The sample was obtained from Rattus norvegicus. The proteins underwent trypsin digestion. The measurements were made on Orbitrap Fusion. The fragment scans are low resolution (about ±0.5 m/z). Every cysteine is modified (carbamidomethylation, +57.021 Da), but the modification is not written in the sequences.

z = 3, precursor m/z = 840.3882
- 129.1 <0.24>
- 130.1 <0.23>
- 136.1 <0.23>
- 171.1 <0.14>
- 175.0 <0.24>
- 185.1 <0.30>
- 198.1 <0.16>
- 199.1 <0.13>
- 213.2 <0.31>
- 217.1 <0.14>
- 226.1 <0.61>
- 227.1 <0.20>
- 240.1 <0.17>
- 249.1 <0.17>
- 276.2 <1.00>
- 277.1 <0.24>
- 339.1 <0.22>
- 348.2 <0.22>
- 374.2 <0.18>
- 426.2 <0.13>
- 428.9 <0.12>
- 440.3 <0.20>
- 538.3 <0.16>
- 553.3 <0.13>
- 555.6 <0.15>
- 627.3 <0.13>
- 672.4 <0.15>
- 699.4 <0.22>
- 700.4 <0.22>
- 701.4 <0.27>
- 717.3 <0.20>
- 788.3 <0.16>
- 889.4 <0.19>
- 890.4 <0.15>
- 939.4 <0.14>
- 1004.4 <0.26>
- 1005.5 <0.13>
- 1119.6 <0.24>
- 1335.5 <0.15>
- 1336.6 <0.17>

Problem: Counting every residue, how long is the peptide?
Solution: It has 21 residues.

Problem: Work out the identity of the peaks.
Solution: y1 +R = 175.0; y2 +T = 276.2; y4 +FD = 538.3; y5 +Y = 701.4; y6 +S = 788.3; y7 +T = 889.4; y8 +D = 1004.4; y9 +D = 1119.6; y11 +SE = 1335.5; b2++ +QK = 129.1; b6 = 717.3; y3-NH3 = 374.2; b2-NH3 = 240.1; b4-NH3 = 440.3; b6-H2O = 699.4; b6-NH3 = 700.4; b11-H2O++ = 627.3; imm. Y = 136.1; y8 13C = 1005.5

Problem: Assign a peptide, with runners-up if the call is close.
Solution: QKAEFIPQLESEDDTSYFDTR
Conf.: 0.99
Also possible: none

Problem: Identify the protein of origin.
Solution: non-specific serine/threonine protein kinase (Mast4, A0ABK0M1X8), residues 889 to 909 (other genes whose proteins hold it: 2).

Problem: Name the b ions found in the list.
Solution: b2 and b6.

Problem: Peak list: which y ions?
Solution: y1, y2, y4, y5, y6, y7, y8, y9 and y11.

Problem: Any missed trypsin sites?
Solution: 1 left uncut: after K2.